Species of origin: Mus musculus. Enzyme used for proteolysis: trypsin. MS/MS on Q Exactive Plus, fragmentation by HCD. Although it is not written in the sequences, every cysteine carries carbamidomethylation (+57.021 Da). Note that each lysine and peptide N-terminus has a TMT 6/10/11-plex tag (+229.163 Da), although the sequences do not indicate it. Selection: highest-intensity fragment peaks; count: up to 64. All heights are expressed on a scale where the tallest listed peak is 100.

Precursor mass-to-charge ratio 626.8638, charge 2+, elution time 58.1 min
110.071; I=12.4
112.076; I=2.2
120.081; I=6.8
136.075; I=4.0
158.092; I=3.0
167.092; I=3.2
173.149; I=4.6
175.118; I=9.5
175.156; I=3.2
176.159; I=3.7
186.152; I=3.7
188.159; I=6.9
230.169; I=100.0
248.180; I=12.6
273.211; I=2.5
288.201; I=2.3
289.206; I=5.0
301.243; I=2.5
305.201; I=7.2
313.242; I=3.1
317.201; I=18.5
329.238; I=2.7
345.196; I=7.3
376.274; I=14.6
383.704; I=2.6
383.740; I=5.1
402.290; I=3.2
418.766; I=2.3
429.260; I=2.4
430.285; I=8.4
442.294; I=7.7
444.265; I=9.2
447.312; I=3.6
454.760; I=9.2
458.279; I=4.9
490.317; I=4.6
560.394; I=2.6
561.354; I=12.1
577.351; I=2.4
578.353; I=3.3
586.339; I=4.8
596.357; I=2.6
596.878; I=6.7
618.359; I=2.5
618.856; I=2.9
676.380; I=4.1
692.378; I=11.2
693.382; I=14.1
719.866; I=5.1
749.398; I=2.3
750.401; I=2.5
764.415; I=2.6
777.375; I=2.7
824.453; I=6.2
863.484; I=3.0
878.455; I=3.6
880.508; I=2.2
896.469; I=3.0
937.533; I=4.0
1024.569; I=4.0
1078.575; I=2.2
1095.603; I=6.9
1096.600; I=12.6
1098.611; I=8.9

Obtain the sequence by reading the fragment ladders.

Precursor: m/z 626.8638; charge: 2+; neutral mass: 1251.713 Da.

Series: y; read from: C-terminus; start: water plus a proton (19.018):
y1 376.274: +357.256 = K(+229.16)
y2 490.317: +114.043 = N
y3 561.354: +71.037 = A
y4 676.380: +115.026 = D
Intact peptide (MH+) less the final y ion: 576.34 = an open gap

b ladder from the N-terminus, baseline proton = 1.007:
b1 317.201: +316.194 = S with the terminal +229.16
b2 430.285: +113.084 = L/I
b3 577.351: +147.066 = F
b4 692.378: +115.027 = D
Step from the final b ion to the whole peptide (MH+ - H2O): 542.33 = an open gap

The peptide in the match is SLFDANK, at 1251.723 Da by calculation. The ladders do not distinguish L from I.

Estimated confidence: 0.99
Fragment ions: 120.081 -> immonium F, 230.169 -> cleaved tag, 289.206 -> a1, 317.201 -> b1, 376.274 -> y1, 402.290 -> a2, 430.285 -> b2, 490.317 -> y2, 561.354 -> y3, 577.351 -> b3, 618.359 -> p-NH3²⁺, 618.856 -> p-NH3²⁺ isotope, 676.380 -> y4, 692.378 -> b4